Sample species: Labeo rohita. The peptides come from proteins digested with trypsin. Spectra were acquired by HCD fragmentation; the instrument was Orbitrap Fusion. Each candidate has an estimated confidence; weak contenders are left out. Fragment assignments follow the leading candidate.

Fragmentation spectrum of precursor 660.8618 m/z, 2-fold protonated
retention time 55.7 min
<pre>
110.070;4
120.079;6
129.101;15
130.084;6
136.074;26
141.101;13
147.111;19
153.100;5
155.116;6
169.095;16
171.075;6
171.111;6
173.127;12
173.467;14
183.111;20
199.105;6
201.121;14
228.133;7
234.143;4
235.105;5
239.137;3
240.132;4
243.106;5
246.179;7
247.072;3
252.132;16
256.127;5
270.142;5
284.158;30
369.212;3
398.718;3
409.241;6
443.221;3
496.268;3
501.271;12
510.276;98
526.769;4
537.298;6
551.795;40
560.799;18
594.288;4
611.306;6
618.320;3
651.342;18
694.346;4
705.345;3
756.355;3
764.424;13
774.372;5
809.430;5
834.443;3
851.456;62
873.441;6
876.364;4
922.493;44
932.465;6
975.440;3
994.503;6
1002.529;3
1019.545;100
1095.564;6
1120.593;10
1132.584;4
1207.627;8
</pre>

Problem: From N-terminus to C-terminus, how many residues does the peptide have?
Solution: The peptide is 12 residues long.

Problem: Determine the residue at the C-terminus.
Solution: K, that is, lysine.

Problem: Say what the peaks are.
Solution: y1 +K = 147.111, y2 +V = 246.179, y3 +Y = 409.241, y4 +Q = 537.298, y5 +N = 651.342, y6 +I = 764.424, y7 +S = 851.456, y8 +A = 922.493, y9 +P = 1019.545, y9 2+ = 510.276, y10 +T = 1120.593, y10 2+ = 560.799, y11 +S = 1207.627, b2 +LS = 201.121, y1-H2O = 129.101, y1-NH3 = 130.084, y9-H2O 2+ = 501.271, y10-H2O 2+ = 551.795, b2-H2O = 183.111, b3-H2O = 284.158, a2 = 173.127, int. PA-CO = 141.101, int. PA = 169.095, int. TP-CO = 171.111, int. TP = 199.105, int. IN = 228.133, int. NQ = 243.106, int. TPA-H2O = 252.132, int. PAS = 256.127, int. TPA = 270.142, int. PASI = 369.212, int. SINQ = 443.221, int. PASINQ = 611.306, immonium Y = 136.074

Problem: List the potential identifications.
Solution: LSTPASINQYVK
Confidence: very high, 99%
Not ruled out: none

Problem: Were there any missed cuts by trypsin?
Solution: No missed sites.

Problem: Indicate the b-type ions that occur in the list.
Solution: b2.

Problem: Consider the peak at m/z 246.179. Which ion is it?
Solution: The peak at m/z 246.179 is y2: the last 2 residues (VK), charge 1+.